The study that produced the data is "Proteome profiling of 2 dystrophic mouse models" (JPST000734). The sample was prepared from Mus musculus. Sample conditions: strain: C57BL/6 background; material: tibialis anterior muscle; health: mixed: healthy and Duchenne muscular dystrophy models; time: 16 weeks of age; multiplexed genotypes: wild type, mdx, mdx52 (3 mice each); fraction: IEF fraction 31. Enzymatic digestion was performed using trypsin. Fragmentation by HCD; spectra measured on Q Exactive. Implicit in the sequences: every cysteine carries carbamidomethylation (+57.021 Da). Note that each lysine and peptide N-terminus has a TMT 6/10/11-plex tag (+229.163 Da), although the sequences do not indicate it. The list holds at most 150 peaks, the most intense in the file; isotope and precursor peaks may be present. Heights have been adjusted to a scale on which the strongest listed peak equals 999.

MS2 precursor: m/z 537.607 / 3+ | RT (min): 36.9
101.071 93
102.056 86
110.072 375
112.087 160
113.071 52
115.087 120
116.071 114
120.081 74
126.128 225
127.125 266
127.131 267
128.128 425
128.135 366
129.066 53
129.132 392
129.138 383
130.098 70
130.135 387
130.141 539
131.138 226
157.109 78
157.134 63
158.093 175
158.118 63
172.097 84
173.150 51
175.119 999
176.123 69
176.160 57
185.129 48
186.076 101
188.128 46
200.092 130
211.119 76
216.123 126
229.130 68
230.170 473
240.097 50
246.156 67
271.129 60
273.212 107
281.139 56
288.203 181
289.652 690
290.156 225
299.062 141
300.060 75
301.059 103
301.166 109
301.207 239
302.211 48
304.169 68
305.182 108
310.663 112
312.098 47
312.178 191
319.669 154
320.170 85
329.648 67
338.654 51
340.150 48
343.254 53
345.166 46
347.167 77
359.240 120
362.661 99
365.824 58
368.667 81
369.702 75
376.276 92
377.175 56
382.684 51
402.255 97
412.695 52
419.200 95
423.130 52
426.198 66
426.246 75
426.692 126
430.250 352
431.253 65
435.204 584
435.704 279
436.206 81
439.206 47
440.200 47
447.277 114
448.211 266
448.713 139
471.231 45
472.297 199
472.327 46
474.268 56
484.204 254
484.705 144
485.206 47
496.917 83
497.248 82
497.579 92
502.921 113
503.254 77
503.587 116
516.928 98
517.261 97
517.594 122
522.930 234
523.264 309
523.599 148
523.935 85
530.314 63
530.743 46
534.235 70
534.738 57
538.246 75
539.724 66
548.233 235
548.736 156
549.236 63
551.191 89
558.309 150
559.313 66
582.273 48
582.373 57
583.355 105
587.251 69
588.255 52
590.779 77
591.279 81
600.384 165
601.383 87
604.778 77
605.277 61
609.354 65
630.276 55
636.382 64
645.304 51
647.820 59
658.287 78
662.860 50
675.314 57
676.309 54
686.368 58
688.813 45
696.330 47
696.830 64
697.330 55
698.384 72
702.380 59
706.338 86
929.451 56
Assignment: AEQQTADQLLAR + a calcium ion in place of two protons (+37.947 Da) (site open), probability 0.90
From protein: Laminin subunit gamma-1 (Lamc1, P02468) | Taxon: Mus musculus | Neutral mass: 1609.799 Da
Ion assignments: 101.071 (immonium Q) | 102.056 (immonium E) | 112.087 (immonium R-NH3) | 126.128 (reporter) | 127.125 (reporter) | 127.131 (reporter) | 128.128 (reporter) | 128.135 (reporter) | 129.132 (reporter) | 129.138 (reporter) | 130.135 (reporter) | 130.141 (reporter) | 131.138 (reporter) | 157.109 (y1-H2O) | 158.093 (y1-NH3) | 175.119 (y1) | 176.123 (y1 iso1) | 229.130 (y2-NH3) | 230.170 (tag ion) | 246.156 (y2) | 273.212 (a1) | 301.207 (b1) | 302.211 (b1 iso1) | 359.240 (y3) | 368.667 (y6-NH3++) | 402.255 (a2) | 430.250 (b2) | 431.253 (b2 iso1) | 472.327 (y4) | 530.314 (a3) | 558.309 (b3) | 559.313 (b3 iso1) | 582.273 (y10-H2O++) | 583.355 (y5-NH3) | 591.279 (y10++) | 600.384 (y5) | 601.383 (y5 iso1) | 686.368 (b4)